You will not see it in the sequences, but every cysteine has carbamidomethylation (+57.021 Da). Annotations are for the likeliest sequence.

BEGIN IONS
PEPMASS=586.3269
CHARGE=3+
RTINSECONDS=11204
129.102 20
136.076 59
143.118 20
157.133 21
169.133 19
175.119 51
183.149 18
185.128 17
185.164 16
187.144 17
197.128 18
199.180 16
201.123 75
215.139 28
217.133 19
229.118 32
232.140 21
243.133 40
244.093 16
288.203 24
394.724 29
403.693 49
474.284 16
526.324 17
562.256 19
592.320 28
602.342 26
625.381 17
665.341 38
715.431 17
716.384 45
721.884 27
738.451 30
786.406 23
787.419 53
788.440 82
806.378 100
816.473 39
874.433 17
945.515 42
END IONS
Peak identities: y1+ +R (175.119), y5+ (592.320), y7+ +PV (788.440), y7++ (394.724), b2+ +LE (243.133), b5+ +VAL (526.324), a2+ (215.139)
Interpretation: LEVALVDQTPVAQAFR (very likely, 90%)
Chemical formula: C79H129N21O24; Calculated monoisotopic mass: 1755.9519 Da; Matched intensity: 22%; Bonds covered: 5 of 15; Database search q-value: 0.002; Residues the ladder does not order: L1-E2, V3-L5, V6-T9, P10-V11, A12-F15

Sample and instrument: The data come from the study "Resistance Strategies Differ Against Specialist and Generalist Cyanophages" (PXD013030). Sample conditions: organism: Synechococcus; treatment: uninfected. Peptides were generated by digestion with trypsin. These are HCD spectra acquired on Q Exactive.